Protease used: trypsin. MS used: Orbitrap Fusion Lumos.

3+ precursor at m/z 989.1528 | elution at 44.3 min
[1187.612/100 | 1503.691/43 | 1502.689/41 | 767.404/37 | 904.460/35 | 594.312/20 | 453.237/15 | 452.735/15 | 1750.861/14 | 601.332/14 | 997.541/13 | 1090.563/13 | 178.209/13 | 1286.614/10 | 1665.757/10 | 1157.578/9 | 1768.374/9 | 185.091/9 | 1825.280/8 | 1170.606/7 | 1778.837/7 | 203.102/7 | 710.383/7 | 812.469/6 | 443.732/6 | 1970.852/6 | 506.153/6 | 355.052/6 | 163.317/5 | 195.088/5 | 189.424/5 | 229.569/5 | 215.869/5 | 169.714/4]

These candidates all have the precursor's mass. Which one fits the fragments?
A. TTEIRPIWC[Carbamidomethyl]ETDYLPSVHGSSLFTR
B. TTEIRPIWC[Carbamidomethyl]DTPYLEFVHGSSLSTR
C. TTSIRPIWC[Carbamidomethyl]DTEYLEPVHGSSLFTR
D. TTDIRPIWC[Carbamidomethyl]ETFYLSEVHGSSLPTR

A
b and y ion matches: 15 for A, 5 for B, 5 for C and 1 for D.

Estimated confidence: 0.99
Fragment matches:
- b2-H2O, 185.091
- int HG, 195.088
- b2, 203.102
- y8-H2O^2, 443.732
- y8^2, 452.735
- y8^2+i, 453.237
- int C[Carbamidomethyl]ETD, 506.153
- y11^2, 594.312
- b5, 601.332
- y6, 710.383
- y7, 767.404
- y8, 904.460
- b8, 997.541
- y10, 1090.563
- b9, 1157.578
- y11, 1187.612
- b10, 1286.614
- b12, 1502.689
- b12+i, 1503.691
- b13, 1665.757
- b14, 1778.837